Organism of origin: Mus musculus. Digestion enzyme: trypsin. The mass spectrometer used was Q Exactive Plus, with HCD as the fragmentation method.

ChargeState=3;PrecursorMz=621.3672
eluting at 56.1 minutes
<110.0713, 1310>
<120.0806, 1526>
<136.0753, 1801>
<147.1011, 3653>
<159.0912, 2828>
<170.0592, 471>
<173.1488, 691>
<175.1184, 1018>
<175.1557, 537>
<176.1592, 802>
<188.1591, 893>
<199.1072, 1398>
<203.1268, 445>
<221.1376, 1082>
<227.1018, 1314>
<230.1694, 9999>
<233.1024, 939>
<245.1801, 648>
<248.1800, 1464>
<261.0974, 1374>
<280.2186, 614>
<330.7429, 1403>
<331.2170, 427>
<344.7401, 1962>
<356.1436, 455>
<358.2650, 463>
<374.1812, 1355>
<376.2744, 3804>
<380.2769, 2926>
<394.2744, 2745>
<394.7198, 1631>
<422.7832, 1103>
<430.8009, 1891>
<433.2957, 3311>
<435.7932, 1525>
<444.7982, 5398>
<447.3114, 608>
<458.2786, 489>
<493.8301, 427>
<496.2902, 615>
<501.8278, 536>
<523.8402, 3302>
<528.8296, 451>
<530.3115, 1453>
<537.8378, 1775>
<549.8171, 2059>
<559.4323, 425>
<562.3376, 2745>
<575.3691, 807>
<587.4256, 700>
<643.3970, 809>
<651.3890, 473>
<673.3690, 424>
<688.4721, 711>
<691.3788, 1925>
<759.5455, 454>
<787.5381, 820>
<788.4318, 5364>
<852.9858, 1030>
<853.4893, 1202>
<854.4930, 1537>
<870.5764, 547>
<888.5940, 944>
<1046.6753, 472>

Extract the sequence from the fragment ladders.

With m/z 621.3672 and charge 3+, the precursor has a neutral mass of 1861.080 Da.

Starting from water plus a proton (19.018), the y series reads from the C-terminus:
y1 376.2744: +357.2566 = K(+229.16)
y2 433.2957: +57.0213 = G
y3 562.3376: +129.0419 = E
y4 691.3788: +129.0412 = E
y5 788.4318: +97.0530 = P
Gap from the last y ion to MH+: 1073.66 = a gap of unknown composition

b series read N-terminus first; origin at a proton (1.007):
b1 587.4256: +586.4183 = K(+229.16) with the terminal +229.16
b2 688.4721: +101.0465 = T
b3 787.5381: +99.0660 = V
b4 888.5940: +101.0559 = T

Across the two ladders, b 888.5940 to the complement of y 788.4318: 186.07 = W

Match: [TMT6plex]-K[TMT6plex]TVTWPEEGK[TMT6plex], calculated mass 1861.092 Da.

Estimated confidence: 99%
Labelled peaks:
159.0912: immonium W
199.1072: internal-PE-28
227.1018: internal-PE
230.1694: cleaved tag
344.7401: b2^2+
356.1436: internal-PEE
358.2650: y1-18
376.2744: y1
394.2744: b3^2+
394.7198: y5^2+
433.2957: y2
435.7932: b4-18^2+
444.7982: b4^2+
528.8296: b5-18^2+
537.8378: b5^2+
559.4323: a1
562.3376: y3
587.4256: b1
673.3690: y4-18
688.4721: b2
691.3788: y4
759.5455: a3
787.5381: b3
788.4318: y5
870.5764: b4-18
888.5940: b4